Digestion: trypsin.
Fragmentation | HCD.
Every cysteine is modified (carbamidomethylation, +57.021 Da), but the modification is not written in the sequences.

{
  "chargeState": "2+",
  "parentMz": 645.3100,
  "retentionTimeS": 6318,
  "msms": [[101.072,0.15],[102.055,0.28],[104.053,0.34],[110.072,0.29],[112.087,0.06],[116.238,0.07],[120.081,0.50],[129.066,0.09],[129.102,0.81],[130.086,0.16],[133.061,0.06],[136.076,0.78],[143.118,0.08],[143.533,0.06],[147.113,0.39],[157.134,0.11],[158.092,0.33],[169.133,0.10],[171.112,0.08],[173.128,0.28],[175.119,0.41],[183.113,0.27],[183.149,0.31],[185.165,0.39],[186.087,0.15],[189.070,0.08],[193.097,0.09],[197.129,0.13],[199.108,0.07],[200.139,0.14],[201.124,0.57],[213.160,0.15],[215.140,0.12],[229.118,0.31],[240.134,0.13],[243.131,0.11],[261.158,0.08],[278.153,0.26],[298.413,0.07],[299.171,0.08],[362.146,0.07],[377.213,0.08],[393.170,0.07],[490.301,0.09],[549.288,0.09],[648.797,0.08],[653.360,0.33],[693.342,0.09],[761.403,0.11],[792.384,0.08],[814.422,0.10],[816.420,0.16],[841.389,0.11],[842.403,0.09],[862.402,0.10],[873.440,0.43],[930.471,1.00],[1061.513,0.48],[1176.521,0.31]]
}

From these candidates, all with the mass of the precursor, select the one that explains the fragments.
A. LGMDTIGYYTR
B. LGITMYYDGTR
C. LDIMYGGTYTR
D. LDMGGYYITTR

D

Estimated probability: 90%
Peaks accounted for: 104.053 immonium M | 112.087 immonium R-NH3 | 136.076 immonium Y | 158.092 y1-NH3+ | 175.119 y1+ | 189.070 int. MG | 197.129 int. IT-H2O | 201.124 a2+ | 215.140 int. IT | 229.118 b2+ | 377.213 y3+ | 490.301 y4+ | 653.360 y5+ | 816.420 y6+ | 873.440 y7+ | 930.471 y8+ | 1061.513 y9+ | 1176.521 y10+